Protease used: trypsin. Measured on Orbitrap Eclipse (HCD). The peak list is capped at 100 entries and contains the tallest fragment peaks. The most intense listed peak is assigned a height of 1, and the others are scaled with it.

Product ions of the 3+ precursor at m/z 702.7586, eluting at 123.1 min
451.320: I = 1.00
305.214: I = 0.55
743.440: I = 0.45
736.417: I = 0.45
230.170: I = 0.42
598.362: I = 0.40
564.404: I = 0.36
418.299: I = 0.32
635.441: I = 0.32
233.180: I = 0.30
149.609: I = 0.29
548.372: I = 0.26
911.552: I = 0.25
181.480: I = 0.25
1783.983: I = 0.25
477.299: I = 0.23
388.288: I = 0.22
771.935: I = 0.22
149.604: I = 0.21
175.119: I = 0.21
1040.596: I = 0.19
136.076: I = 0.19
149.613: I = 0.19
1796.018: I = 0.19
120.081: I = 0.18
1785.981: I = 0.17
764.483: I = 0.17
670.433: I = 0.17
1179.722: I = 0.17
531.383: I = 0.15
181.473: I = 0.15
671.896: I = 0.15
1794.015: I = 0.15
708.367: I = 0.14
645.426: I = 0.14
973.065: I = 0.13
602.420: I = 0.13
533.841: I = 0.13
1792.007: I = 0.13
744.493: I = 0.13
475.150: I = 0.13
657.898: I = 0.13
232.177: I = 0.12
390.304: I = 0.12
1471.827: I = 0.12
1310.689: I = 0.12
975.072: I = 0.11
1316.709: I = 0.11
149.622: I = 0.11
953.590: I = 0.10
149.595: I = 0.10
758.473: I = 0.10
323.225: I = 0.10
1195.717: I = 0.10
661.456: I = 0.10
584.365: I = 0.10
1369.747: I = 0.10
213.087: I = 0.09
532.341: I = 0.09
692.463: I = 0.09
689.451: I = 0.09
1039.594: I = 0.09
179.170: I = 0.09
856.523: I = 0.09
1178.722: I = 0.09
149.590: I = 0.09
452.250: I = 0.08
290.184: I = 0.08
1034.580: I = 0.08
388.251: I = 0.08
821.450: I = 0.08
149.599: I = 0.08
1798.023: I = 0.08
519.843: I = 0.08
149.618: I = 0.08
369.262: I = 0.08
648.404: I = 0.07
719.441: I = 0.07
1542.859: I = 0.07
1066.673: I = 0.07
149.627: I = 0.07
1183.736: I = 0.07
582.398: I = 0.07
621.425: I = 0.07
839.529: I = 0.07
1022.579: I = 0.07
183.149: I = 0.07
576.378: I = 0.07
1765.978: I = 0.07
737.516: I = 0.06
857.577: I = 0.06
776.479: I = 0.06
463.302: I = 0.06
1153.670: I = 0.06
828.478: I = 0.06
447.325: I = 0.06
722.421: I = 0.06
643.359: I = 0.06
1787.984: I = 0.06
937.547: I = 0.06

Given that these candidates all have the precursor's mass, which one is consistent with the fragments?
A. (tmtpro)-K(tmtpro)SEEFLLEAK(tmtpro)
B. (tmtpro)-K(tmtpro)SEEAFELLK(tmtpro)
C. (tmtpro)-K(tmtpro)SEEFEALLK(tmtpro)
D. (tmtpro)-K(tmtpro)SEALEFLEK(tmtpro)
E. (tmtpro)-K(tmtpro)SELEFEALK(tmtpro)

Answer: E
Compare the matched b and y ions: 10 for A, 11 for B, 11 for C, 8 for D and 22 for E.

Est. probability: 99%
Labelled peaks: {"y1": 451.32, "cleaved tag": 305.21, "b7(2+)": 736.42, "b5(2+)": 598.36, "y2": 564.40, "y3": 635.44, "y5": 911.55, "b3(2+)": 477.30, "b8(2+)": 771.94, "y6": 1040.60, "Imm-F": 120.08, "y4": 764.48, "b6(2+)": 671.90, "b4(2+)": 533.84, "b7": 1471.83, "b3": 953.59, "b5": 1195.72, "y9": 1369.75, "b1(2+)": 369.26, "b8": 1542.86, "b4": 1066.67, "y6-18": 1022.58, "b1": 737.52, "y7": 1153.67, "b9(2+)": 828.48}